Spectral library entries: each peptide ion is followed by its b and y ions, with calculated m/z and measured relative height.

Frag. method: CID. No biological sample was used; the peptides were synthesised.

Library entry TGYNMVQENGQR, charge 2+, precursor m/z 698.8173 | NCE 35
303.178 [0.033] = y(2)
322.140 [0.043] = b(3)
360.199 [0.130] = y(3)
436.183 [0.076] = b(4)
474.242 [0.293] = y(4)
538.251 [0.109] = y(9) 2+
567.223 [0.174] = b(5)
603.284 [0.489] = y(5)
619.783 [0.196] = y(10) 2+
648.294 [0.109] = y(11) 2+
666.292 [0.315] = b(6)
731.343 [1.000] = y(6)
794.350 [0.120] = b(7)
830.411 [0.609] = y(7)
923.393 [0.098] = b(8)
961.452 [0.217] = y(8)
1037.436 [0.065] = b(9)
1075.495 [0.239] = y(9)
1094.457 [0.033] = b(10)
1222.516 [0.076] = b(11)
1238.558 [0.022] = y(10)

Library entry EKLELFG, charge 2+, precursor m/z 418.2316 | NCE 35
223.108 [1.000] = y(2)
336.192 [0.500] = y(3)
353.710 [0.167] = y(6) 2+
380.716 [0.500] = b(6) 2+
465.234 [0.167] = y(4)
578.318 [0.250] = y(5)
613.356 [0.167] = b(5)

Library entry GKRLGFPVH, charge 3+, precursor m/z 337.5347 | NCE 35
156.077 [0.780] = y(1)
176.603 [0.180] = y(3) 2+
186.124 [0.030] = b(2)
228.158 [0.030] = b(4) 2+
250.137 [0.050] = y(4) 2+
255.145 [0.050] = y(2)
256.669 [0.030] = b(5) 2+
278.648 [0.030] = y(5) 2+
330.203 [0.290] = b(6) 2+
342.225 [0.030] = b(3)
352.198 [0.420] = y(3)
378.729 [0.340] = b(7) 2+
413.240 [0.380] = y(7) 2+
428.264 [1.000] = b(8) 2+
455.309 [0.070] = b(4)
477.288 [0.040] = y(8) 2+
499.266 [0.060] = y(4)
512.330 [0.050] = b(5)
556.288 [0.060] = y(5)
659.399 [0.160] = b(6)

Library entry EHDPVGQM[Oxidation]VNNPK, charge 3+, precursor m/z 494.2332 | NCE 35
244.166 [0.150] = y(2)
267.109 [0.100] = b(2)
286.164 [0.130] = y(5) 2+
289.632 [0.060] = b(5) 2+
318.143 [0.040] = b(6) 2+
358.208 [0.110] = y(3)
359.681 [0.650] = y(6) 2+
382.136 [0.270] = b(3)
423.711 [0.320] = y(7) 2+
452.221 [1.000] = y(8) 2+
455.690 [0.940] = b(8) 2+
472.251 [0.840] = y(4)
479.188 [0.050] = b(4)
505.224 [0.140] = b(9) 2+
550.282 [0.070] = y(10) 2+
562.245 [0.140] = b(10) 2+
571.320 [0.820] = y(5)
578.257 [0.570] = b(5)
607.795 [0.060] = y(11) 2+
619.267 [0.290] = b(11) 2+
635.278 [0.130] = b(6)
667.793 [0.010] = b(12) 2+
718.355 [0.650] = y(6)
763.337 [0.190] = b(7)
903.435 [0.030] = y(8)
910.372 [0.040] = b(8)